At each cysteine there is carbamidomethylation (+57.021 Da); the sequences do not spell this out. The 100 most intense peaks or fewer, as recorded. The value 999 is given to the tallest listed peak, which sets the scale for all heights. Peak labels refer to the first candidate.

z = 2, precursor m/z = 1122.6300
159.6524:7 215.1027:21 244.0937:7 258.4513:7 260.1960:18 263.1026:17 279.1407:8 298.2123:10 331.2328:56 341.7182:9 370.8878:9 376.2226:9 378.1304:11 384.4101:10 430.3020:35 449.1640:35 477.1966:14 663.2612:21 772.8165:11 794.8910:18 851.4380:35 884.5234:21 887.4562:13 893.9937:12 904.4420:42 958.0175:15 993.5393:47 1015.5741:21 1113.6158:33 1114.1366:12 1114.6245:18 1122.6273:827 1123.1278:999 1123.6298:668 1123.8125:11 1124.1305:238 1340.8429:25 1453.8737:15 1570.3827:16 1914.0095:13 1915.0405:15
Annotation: 260.1960 = y2 +LK | 331.2328 = y3 +A | 430.3020 = y4 +V | 1453.8737 = y13 | 884.5234 = y16^2+ +ADK | 1015.5741 = y18^2+ +FD | 215.1027 = b2 +VD | 477.1966 = b4 +FD | 663.2612 = b6 +AD | 904.4420 = b8 +KL | 794.8910 = b14^2+ | 851.4380 = b15^2+ +L | 1914.0095 = b17 +LV | 1113.6158 = p-18^2+ | 1122.6273 = p^2+ | 244.0937 = int EN | 263.1026 = int DF | 298.2123 = int ALL | 378.1304 = int DFD | 449.1640 = int DFDA | 1123.1278 = p^2+ 13C | 1123.6298 = p^2+ 13C2 | 1124.1305 = p^2+ 13C3
Rank 1: VDFDADKLKENLEALLVALK [almost certain]
Modified residues: none; Molecular formula: C102H170N24O32; Calculated mass: 2243.2413 Da; Error: +1.8 ppm

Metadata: The digesting enzyme was trypsin. Precursor fragmentation: HCD.